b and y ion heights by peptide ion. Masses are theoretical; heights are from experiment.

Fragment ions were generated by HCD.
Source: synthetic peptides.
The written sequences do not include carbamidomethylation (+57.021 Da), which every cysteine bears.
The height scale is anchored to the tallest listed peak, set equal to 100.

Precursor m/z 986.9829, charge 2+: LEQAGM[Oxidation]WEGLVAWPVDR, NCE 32
[175.119,23] = y1
[243.134,9] = b2
[290.146,4] = y2
[371.193,15] = b3
[389.214,3] = y3
[442.230,2] = b4
[486.267,100] = y4
[499.251,2] = b5
[571.304,2] = y10++
[646.286,3] = b6
[672.346,32] = y5
[743.383,37] = y6
[832.366,3] = b7
[842.452,25] = y7
[955.536,7] = y8
[961.408,3] = b8
[1012.557,41] = y9
[1018.430,2] = b9
[1131.514,1] = b10
[1141.600,29] = y10
[1230.582,1] = b11
[1301.620,2] = b12
[1327.679,28] = y11
[1474.715,4] = y12
[1531.736,9] = y13
[1602.773,6] = y14

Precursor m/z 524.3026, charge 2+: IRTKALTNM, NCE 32
[150.058,66] = y1
[264.101,78] = y2
[270.192,12] = b2
[339.186,21] = y6++
[342.232,12] = b6++
[365.149,34] = y3
[371.240,13] = b3
[392.756,36] = b7++
[449.777,61] = b8++
[499.335,24] = b4
[570.372,44] = b5
[683.456,100] = b6
[784.504,63] = b7
[898.547,34] = b8

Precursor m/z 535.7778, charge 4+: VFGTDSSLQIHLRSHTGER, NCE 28
[175.119,6] = y1
[247.144,25] = b2
[304.162,3] = y2
[304.166,3] = b3
[421.715,3] = y7++
[462.231,2] = y4
[478.257,9] = y8++
[511.946,5] = y13+++
[514.607,3] = b14+++
[540.957,20] = y14+++
[546.786,23] = y9++
[579.299,26] = y15+++
[599.290,2] = y5
[603.329,20] = y10++
[612.982,16] = y16+++
[612.983,16] = b17+++
[631.989,100] = y17+++
[667.358,33] = y11++
[681.012,28] = y18+++
[723.900,27] = y12++
[767.416,40] = y13++
[810.932,39] = y14++
[842.423,3] = y7
[868.445,59] = y15++
[918.969,7] = y16++
[918.971,7] = b17++
[947.480,8] = y17++

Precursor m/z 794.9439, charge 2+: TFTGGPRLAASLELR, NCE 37
[175.119,53] = y1
[249.123,27] = b2
[288.203,100] = y2
[350.171,3] = b3
[417.246,2] = y3
[563.341,5] = y10++
[591.851,5] = y11++
[617.362,9] = y5
[620.362,3] = y12++
[651.346,1] = b13++
[670.886,5] = y13++
[688.399,15] = y6
[717.368,7] = b7
[744.420,2] = y14++
[759.436,32] = y7
[872.520,24] = y8
[901.489,2] = b9
[972.526,6] = b10
[1059.558,18] = b11
[1172.642,12] = b12
[1301.685,57] = b13
[1414.769,6] = b14

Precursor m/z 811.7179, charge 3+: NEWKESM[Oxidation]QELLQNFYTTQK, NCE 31
[147.113,46] = y1
[244.093,68] = b2
[275.171,23] = y2
[376.219,40] = y3
[430.172,44] = b3
[477.267,66] = y4
[525.221,13] = b8++
[589.743,72] = b9++
[640.330,59] = y5
[646.285,16] = b10++
[687.310,14] = b5
[774.342,9] = b6
[787.398,44] = y6
[901.441,93] = y7
[921.377,14] = b7
[1029.500,100] = y8
[1049.436,12] = b8
[1095.530,11] = y17++
[1142.584,57] = y9
[1178.478,44] = b9
[1291.562,13] = b10